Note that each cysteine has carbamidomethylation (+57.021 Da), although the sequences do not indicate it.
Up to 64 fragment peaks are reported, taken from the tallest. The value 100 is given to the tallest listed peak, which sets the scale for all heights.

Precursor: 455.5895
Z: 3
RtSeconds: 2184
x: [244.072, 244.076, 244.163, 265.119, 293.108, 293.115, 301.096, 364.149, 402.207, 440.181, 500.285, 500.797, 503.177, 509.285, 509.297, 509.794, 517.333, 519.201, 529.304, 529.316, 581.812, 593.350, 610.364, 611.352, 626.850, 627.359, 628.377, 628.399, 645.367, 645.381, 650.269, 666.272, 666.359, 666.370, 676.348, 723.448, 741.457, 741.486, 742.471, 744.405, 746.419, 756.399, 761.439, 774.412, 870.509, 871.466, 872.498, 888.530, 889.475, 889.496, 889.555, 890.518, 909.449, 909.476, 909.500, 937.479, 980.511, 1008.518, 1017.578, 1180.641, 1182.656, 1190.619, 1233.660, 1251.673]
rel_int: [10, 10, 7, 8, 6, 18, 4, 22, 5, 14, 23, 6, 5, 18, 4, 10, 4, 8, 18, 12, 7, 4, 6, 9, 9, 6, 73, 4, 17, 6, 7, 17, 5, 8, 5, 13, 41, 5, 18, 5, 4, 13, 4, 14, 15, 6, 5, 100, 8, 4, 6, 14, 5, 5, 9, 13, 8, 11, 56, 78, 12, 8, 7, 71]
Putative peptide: LAYEFIVREPK
Confidence in the match: 99%
Monoisotopic mass: 1363.7500 Da
Matched intensity: 63%
Bond coverage: 8 of 10
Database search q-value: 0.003
From protein: T9SS C-terminal target domain-containing protein (D1632_13320, A0A3M7L755)
Residues: 164-174
Taxon: Chryseobacterium nematophagum
Neutral mass: 1363.747 Da
Order taken from the database: R8-E9, P10-K11
Ion assignments: y2 (244.163), int. YE-CO (265.119), int. YE (293.115), int. AYE (364.149), int. YEF (440.181), y8-H2O 2+ (500.285), y8 2+ (509.285), y4 (529.304), y9-H2O 2+ (581.812), y5-H2O (610.364), y5-NH3 (611.352), y5 (628.377), y6-H2O (723.448), y6 (741.457), y7-H2O (870.509), y7 (888.530), y8 (1017.578), y9 (1180.641), y10-H2O (1233.660), y10 (1251.673)

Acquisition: In terms of species, the sample is from Chryseobacterium nematophagum. Sample details: material: culture supernatant (secreted proteins); genotype: wild type; time: overnight culture; extract: TCA precipitation. Proteins were subjected to digestion with trypsin. Mass spectrometer used: timsTOF HT.